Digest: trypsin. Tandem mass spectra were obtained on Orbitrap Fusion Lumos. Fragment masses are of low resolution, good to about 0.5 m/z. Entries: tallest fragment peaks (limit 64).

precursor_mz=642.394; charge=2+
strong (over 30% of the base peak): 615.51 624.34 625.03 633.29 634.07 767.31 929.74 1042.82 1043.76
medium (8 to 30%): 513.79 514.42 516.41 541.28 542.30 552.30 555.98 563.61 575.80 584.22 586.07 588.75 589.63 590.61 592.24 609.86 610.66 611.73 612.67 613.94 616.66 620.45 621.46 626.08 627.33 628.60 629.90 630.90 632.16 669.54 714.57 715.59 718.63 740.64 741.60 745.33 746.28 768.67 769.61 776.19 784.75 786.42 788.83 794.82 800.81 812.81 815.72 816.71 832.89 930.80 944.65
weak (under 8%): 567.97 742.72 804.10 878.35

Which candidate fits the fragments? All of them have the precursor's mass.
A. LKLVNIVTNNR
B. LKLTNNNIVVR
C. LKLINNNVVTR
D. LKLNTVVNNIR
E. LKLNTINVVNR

Select D (LKLNTVVNNIR).

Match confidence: 0.99
Assigned peaks: 516.41 y4, 615.51 y5, 616.66 y5 isotope, 633.29 precursor-H2O++, 669.54 b6, 714.57 y6, 715.59 y6 isotope, 768.67 b7, 815.72 y7, 816.71 y7 isotope, 929.74 y8, 930.80 y8 isotope, 1042.82 y9, 1043.76 y9 isotope